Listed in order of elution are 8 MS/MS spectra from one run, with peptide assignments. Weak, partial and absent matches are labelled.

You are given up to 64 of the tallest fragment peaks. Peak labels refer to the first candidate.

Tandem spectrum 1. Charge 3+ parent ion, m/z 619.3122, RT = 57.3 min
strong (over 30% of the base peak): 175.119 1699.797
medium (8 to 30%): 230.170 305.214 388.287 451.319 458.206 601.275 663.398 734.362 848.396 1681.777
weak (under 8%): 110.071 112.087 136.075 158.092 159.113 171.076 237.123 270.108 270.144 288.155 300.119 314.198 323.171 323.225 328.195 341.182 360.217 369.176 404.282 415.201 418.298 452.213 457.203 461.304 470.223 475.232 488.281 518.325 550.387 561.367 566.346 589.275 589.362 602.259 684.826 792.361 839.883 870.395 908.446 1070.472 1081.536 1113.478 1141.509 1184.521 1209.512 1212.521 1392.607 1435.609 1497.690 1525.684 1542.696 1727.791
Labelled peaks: 175.12 -> y1 +R | 488.28 -> y4 +ALE | 908.45 -> y8 | 601.28 -> y11++ +AAE(+21.98) | 404.28 -> b1 +(+304.21)-V | 461.30 -> b2 +G | 518.33 -> b3 +G | 328.20 -> b4++ +H | 684.83 -> b11++ | 158.09 -> y1-NH3 | 1113.48 -> y10-NH3 | 1184.52 -> y11-NH3 | 1435.61 -> y14-NH3 | 110.07 -> imm(H) | 112.09 -> imm(R-NH3) | 136.08 -> imm(Y) | 305.21 -> tag ion
Likeliest peptide: (+304.21)-VGGHAAEYGAEALER with a sodium ion in place of a proton (+21.982 Da) (unlocalised)
Assignment confidence: fairly confident
Protein's organism: Bos taurus

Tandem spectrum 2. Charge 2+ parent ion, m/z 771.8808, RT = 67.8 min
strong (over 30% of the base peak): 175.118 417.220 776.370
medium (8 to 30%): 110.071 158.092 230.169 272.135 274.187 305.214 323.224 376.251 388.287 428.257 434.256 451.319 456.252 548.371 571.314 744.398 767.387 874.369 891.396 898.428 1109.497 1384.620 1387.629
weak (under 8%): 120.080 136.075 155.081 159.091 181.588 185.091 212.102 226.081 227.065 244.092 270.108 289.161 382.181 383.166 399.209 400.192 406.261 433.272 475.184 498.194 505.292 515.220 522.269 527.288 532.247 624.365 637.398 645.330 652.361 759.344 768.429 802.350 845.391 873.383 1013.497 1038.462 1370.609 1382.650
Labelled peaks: 175.12 -> y1 +R | 289.16 -> y2 +N | 417.22 -> y3 +Q | 532.25 -> y4 +D | 645.33 -> y5 +I | 776.37 -> y6 +M | 891.40 -> y7 +N(+0.98) | 1038.46 -> y8 +F | 1109.50 -> y9 +A | 434.26 -> b1 +(+304.21)-E | 505.29 -> b2 +A | 652.36 -> b3 +F | 767.39 -> b4 +N(+0.98) | 898.43 -> b5 +M | 158.09 -> y1-NH3 | 272.14 -> y2-NH3 | 399.21 -> y3-H2O | 400.19 -> y3-NH3 | 515.22 -> y4-NH3 | 759.34 -> y6-NH3 | 873.38 -> y7-H2O | 874.37 -> y7-NH3 | 406.26 -> a1 | 624.37 -> a3 | 244.09 -> internal DQ | 475.18 -> internal N(+0.98)MID | 120.08 -> imm(F) | 305.21 -> tag ion
Likeliest peptide: (+304.21)-EAFN(+0.98)MIDQNR
Assignment confidence: confident
Calculated monoisotopic mass: 1541.7469 Da
Explained intensity: 56%
Bonds covered: 9 of 9

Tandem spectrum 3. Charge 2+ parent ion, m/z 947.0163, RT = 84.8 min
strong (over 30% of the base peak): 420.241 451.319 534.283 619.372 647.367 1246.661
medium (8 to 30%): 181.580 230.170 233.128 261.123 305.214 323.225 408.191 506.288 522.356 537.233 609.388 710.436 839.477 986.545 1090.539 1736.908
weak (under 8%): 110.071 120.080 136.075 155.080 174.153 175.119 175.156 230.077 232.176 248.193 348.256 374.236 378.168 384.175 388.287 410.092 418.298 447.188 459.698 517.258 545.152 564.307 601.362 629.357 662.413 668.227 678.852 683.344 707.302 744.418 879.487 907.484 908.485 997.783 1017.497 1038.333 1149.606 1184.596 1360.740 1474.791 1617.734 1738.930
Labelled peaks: 451.32 -> y1 +K(+304.21) | 522.36 -> y2 +A | 609.39 -> y3 +S | 710.44 -> y4 +T | 839.48 -> y5 +E | 986.55 -> y6 +F | 1149.61 -> y7 +Y | 1246.66 -> y8 +P | 420.24 -> b1 +(+304.21)-N(+0.98) | 534.28 -> b2 +N | 647.37 -> b3 +I | 744.42 -> b4 +P | 907.48 -> b5 +Y | 517.26 -> b2-NH3 | 629.36 -> b3-H2O | 506.29 -> a2 | 619.37 -> a3 | 879.49 -> a5 | 233.13 -> internal PY-CO | 261.12 -> internal PY | 378.17 -> internal FET | 408.19 -> internal PYF | 537.23 -> internal PYFE | 120.08 -> imm(F) | 136.08 -> imm(Y) | 305.21 -> tag ion
Likeliest peptide: (+304.21)-N(+0.98)NIPYFETSAK(+304.21)
Assignment confidence: fairly confident
Calculated monoisotopic mass: 1892.0177 Da
Explained intensity: 76%
Bonds covered: 10 of 10
Protein's organism: Mus musculus

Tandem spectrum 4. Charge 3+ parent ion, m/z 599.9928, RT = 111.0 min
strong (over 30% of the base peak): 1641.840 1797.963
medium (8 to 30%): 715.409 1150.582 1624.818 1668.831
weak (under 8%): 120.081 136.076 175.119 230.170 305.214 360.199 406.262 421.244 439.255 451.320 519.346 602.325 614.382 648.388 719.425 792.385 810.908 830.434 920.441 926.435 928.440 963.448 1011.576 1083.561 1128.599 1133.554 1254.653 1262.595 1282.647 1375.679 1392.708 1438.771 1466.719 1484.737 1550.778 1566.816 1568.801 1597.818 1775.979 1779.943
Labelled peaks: 175.12 -> y1 +R | 360.20 -> y3 +QG | 602.33 -> y5 +LE | 715.41 -> y6 +L | 1150.58 -> y10 | 1392.71 -> y12 +LE | 406.26 -> b1 +(+304.21)-T | 519.35 -> b2 +L | 648.39 -> b3 +E | 719.43 -> b4 +A | 1083.56 -> b7 +VQD(+21.98) | 1438.77 -> b10 +LLE | 1566.82 -> b11 +Q | 963.45 -> y8-NH3 | 1133.55 -> y10-NH3 | 1262.60 -> y11-NH3 | 1375.68 -> y12-NH3 | 1797.96 -> p | 305.21 -> tag ion
Likeliest peptide: (+304.21)-TLEAVQDLLEQGR with a sodium ion in place of a proton (+21.982 Da); the site is not settled
Assignment confidence: fairly confident
Protein's organism: Mus musculus

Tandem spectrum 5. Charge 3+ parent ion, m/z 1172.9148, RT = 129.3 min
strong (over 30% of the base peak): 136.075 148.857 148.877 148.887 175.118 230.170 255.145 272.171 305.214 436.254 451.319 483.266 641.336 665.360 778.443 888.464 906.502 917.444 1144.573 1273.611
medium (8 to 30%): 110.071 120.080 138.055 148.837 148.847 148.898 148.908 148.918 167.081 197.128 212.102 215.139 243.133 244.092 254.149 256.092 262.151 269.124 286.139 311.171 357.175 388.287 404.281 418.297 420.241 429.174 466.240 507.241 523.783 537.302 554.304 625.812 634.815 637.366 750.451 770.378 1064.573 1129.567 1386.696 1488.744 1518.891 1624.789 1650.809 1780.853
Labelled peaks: 175.12 -> y1 +R | 272.17 -> y2 +P | 483.27 -> y4 +PN | 554.30 -> y5 +A | 641.34 -> y6 +S | 770.38 -> y7 +E | 917.44 -> y8 +F | 1144.57 -> y10 +NI | 1273.61 -> y11 +E | 1386.70 -> y12 +I | 1650.81 -> y14 +YT | 436.25 -> b1 +(+304.21)-M | 537.30 -> b2 +T | 665.36 -> b3 +Q | 778.44 -> b4 +L | 906.50 -> b5 +Q | 1064.57 -> b7 +GT | 1624.79 -> b13 | 255.15 -> y2-NH3 | 466.24 -> y4-NH3 | 637.37 -> a3 | 750.45 -> a4 | 197.13 -> internal TI-H2O | 212.10 -> internal PN | 215.14 -> internal TI | 243.13 -> internal IE | 244.09 -> internal EN | 286.14 -> internal LGN(+0.98) | 357.18 -> internal IEN | 507.24 -> internal IEYT | 120.08 -> imm(F) | 136.08 -> imm(Y) | 305.21 -> tag ion
Likeliest peptide: (+304.21)-MTQLQGTM(+15.99)GLGN(+0.98)AIEYTIENIFESAPNPR
Assignment confidence: fairly confident
Calculated monoisotopic mass: 3515.7237 Da
Explained intensity: 61%
Bonds covered: 18 of 28
Protein's organism: Mus musculus

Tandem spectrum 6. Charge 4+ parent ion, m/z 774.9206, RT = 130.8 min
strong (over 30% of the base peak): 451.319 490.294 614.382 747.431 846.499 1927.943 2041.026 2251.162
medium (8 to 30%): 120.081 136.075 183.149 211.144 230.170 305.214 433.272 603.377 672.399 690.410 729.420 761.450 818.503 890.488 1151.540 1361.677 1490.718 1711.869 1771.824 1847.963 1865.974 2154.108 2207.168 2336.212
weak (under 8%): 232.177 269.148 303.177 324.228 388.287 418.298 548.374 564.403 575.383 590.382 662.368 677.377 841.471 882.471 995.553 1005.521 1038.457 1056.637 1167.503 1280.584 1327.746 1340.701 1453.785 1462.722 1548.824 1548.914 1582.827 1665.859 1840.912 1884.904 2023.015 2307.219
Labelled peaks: nothing assigned
Likeliest peptide: unknown

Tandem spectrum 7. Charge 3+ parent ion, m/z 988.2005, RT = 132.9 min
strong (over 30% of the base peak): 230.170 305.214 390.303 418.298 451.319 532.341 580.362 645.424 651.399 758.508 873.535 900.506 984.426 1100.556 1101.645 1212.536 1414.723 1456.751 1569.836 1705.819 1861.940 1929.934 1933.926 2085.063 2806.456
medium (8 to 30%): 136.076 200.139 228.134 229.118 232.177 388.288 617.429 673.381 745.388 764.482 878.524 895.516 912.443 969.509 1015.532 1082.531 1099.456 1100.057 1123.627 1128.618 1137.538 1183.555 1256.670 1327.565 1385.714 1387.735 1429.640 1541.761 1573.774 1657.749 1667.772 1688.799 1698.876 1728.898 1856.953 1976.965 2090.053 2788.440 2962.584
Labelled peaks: 451.32 -> y1 +K(+304.21) | 580.36 -> y2 +E | 651.40 -> y3 +A | 764.48 -> y4 +I | 878.52 -> y5 +N | 1015.53 -> y6 +D(+21.98) | 1128.62 -> y7 +L | 1256.67 -> y8 +Q | 1385.71 -> y9 +E | 1456.75 -> y10 +A | 1569.84 -> y11 +L | 1698.88 -> y12 +E | 1861.94 -> y13 +Y | 1976.97 -> y14 +D | 2090.05 -> y15 +L | 418.30 -> b1 +(+304.21)-L | 532.34 -> b2 +N | 645.42 -> b3 +L | 758.51 -> b4 +L | 873.54 -> b5 +D | 1101.65 -> b7 +LD | 2085.06 -> b15 | 390.30 -> a1 | 617.43 -> a3 | 2962.58 -> p | 200.14 -> internal NL-CO | 228.13 -> internal NL | 229.12 -> internal LD | 136.08 -> imm(Y) | 305.21 -> tag ion
Likeliest peptide: (+304.21)-LNLLDLDYELAEQLDNIAEK(+304.21) plus a sodium ion in place of a proton (+21.982 Da), site not determined
Assignment confidence: fairly confident
Protein's organism: Mus musculus

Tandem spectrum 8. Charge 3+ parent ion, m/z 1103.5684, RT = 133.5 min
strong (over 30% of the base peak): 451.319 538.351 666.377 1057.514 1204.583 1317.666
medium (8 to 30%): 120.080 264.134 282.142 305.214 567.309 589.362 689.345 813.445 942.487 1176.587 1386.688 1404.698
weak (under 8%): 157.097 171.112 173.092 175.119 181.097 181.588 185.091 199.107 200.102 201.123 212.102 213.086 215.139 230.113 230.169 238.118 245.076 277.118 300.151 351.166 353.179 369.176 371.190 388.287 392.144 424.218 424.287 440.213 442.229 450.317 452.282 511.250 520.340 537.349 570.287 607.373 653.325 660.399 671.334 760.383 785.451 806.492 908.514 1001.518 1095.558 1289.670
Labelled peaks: 451.32 -> y1 +K(+304.21) | 538.35 -> y2 +S | 689.35 -> y3 +C(+47.98) | 760.38 -> y4 +A | 452.28 -> b1 +(+304.21)-F | 567.31 -> b2 +D | 666.38 -> b3 +V | 813.45 -> b4 +F | 942.49 -> b5 +E | 1057.51 -> b6 +D | 1204.58 -> b7 +F | 1317.67 -> b8 +I | 1404.70 -> b9 +S | 520.34 -> y2-H2O | 671.33 -> y3-H2O | 1386.69 -> b9-H2O | 424.29 -> a1 | 785.45 -> a4 | 1176.59 -> a7 | 1289.67 -> a8 | 157.10 -> internal SP-CO | 171.11 -> internal PT-CO | 173.09 -> internal TA | 181.10 -> internal PT-H2O | 185.09 -> internal SP | 199.11 -> internal PT | 200.10 -> internal AQ | 201.12 -> internal IS | 212.10 -> internal QT-H2O | 215.14 -> internal TL | 230.11 -> internal QT | 245.08 -> internal ED | 277.12 -> internal FE | 371.19 -> internal PTTA | 392.14 -> internal FED | 442.23 -> internal PTTAA | 570.29 -> internal PTTAAQ | 120.08 -> imm(F) | 305.21 -> tag ion
Likeliest peptide: (+304.21)-FDVFEDFISPTTAAQTLLFTAC(+47.98)SK(+304.21)
Assignment confidence: fairly confident
Calculated monoisotopic mass: 3307.6819 Da
Explained intensity: 84%
Bonds covered: 13 of 23
Protein's organism: Mus musculus

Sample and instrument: In terms of species, the sample is from Mus musculus. Experimental condition: material: chondrocytes; extract: total protein (unenriched); fraction: 03. The digestion used trypsin. The instrument in this experiment was Orbitrap Fusion Lumos.